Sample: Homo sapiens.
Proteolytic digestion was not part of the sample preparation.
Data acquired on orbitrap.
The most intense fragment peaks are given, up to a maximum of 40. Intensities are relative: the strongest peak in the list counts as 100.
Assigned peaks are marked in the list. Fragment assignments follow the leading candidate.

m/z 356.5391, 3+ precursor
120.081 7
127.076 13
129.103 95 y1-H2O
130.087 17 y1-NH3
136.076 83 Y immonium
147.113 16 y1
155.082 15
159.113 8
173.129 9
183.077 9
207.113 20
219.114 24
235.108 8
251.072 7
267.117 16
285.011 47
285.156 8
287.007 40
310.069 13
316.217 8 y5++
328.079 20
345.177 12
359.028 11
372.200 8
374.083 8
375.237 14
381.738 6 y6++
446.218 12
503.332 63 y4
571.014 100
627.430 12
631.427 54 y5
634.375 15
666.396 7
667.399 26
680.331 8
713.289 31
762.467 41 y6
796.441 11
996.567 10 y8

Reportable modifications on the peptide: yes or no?
No, nothing to report.

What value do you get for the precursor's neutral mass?
Neutral mass = 3 × (m/z − 1.00728) = 1066.595 Da.

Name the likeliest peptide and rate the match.
AAYMKSLRK
How sure: very strong, 99%

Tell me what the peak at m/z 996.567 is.
m/z 996.567 = y8; the last 8 residues (AYMKSLRK), charge 1+.

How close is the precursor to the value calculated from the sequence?
-0.2 ppm, based on a calculated m/z of 356.5392.

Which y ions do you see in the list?
y1, y4, y5, y6 and y8.

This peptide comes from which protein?
Protein phosphatase 1 regulatory subunit 21 (PPP1R21, Q6ZMI0), residues 525 to 533.